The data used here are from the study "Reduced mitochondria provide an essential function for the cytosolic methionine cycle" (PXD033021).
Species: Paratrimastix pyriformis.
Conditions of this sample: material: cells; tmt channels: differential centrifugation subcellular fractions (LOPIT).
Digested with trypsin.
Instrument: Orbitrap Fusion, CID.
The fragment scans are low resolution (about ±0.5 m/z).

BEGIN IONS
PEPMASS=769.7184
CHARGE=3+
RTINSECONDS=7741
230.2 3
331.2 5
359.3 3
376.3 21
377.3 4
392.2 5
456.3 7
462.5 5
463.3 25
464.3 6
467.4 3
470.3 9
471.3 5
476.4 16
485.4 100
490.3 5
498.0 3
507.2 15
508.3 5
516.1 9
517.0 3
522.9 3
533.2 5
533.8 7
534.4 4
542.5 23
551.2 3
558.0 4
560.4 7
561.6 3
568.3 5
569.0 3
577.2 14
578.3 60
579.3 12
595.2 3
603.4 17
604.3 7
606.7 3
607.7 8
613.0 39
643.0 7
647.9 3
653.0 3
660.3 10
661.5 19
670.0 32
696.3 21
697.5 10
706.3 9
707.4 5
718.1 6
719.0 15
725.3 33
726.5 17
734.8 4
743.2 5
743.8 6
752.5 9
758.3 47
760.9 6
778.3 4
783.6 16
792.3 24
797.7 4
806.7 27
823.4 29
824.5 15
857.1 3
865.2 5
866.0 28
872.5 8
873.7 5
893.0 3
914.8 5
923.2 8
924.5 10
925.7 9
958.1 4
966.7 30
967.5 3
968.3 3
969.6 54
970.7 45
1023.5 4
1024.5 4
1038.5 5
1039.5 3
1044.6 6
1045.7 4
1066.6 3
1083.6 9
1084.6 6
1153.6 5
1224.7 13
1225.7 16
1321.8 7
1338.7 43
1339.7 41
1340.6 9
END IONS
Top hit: (+229.16)-EMLGYTNDANPFFDSK(+229.16) [almost certain, 99%]
Mods: a TMT 6/10/11-plex tag on the N-terminus and a TMT 6/10/11-plex tag on K16
Elemental formula: C98[13C]8H157N21[15N]2O32S
Calculated monoisotopic mass: 2306.1295 Da
Explained intensity: 58%
Bond coverage: 14 of 15
Peak annotations:
485.4 → y6²⁺
578.3 → y3
969.6 → y6
1338.7 → b10
1339.7 → b10 M+1
613.0 → b9²⁺
725.3 → y4
670.0 → b10²⁺
966.7 → b15²⁺ or y15-NH3²⁺
823.4 → b5
463.3 → y2
792.3 → b12²⁺
542.5 → y7²⁺
376.3 → y1
726.5 → y4 M+1
603.4 → b3
577.2 → b8²⁺
1224.7 → b9
579.3 → y3 M+1
660.3 → b4
924.5 → b6
1083.6 → y7
923.2 → b14²⁺
872.5 → y5
560.4 → y3-H2O
604.3 → b3 M+1
1084.6 → y7 M+1
464.3 → y2 M+1
331.2 → a1
490.3 → b2
1153.6 → b8
873.7 → y5 M+1
1038.5 → b7
377.3 → y1 M+1
1039.5 → b7 M+1
1066.6 → y7-NH3
561.6 → y3-H2O M+1